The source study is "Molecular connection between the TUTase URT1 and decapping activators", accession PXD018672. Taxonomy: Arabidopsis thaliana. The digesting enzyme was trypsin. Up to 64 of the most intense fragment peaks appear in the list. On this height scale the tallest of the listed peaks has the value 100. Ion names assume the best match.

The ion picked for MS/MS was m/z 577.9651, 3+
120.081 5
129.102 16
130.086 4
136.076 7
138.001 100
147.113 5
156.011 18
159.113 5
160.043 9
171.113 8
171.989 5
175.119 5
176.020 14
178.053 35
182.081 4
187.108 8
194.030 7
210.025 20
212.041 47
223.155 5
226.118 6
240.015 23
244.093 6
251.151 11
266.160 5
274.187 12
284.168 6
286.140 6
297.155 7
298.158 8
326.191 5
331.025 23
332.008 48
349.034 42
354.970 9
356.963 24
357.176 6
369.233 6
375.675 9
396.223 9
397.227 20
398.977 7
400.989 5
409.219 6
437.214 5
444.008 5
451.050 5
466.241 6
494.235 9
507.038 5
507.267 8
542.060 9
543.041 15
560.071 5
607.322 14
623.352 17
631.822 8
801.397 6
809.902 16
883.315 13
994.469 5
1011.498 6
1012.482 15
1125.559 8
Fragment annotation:
- 147.113: y1 +K
- 284.168: y2 +H
- 1012.482: y10
- 1125.559: y11 +I
- 809.902: y16++
- 171.113: b2 +IG
- 286.140: b3 +D
- 357.176: b4 +A
- 607.322: b6 +LH
- 631.822: b13++
- 129.102: y1-H2O
- 130.086: y1-NH3
- 266.160: y2-H2O
- 994.469: y10-H2O
- 801.397: y16-NH3++
Best hit: IGDALHIGGGNKEGEHK 90%
Modified residues: none | Mass error: +2.0 ppm | Bond coverage: 9 of 16 | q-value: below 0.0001 | From protein: Dehydrin HIRD11 (HIRD11, Q9SLJ2) | Residues: 8-24 | Protein's organism: Arabidopsis thaliana | Residues whose order the peaks leave open: L5-H6, G8-E13, G14-E15